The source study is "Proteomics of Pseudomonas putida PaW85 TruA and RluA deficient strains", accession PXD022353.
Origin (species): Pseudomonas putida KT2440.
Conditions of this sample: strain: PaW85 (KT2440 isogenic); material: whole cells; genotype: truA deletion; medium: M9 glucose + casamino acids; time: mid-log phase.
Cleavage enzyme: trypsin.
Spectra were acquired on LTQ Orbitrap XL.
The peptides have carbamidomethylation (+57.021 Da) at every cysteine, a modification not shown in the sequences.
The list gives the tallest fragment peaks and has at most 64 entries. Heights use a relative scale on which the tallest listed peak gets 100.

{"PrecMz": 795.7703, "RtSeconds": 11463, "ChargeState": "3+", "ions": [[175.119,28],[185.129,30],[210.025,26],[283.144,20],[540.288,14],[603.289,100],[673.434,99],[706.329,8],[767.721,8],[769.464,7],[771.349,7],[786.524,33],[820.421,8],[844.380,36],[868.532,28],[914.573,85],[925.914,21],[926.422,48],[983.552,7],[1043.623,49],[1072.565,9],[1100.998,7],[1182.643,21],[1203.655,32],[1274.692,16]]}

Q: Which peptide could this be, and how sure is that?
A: KLGTVAQAVDQACEGAISAVLKR
Estimated probability: 99%
Competing matches: none found

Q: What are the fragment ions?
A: 175.119 y1; 185.129 int AI; 673.434 y6; 769.464 b8; 786.524 y7; 868.532 b9; 914.573 y9; 983.552 b10; 1043.623 y10; 1072.565 y21++; 1182.643 b12; 1203.655 y11; 1274.692 y12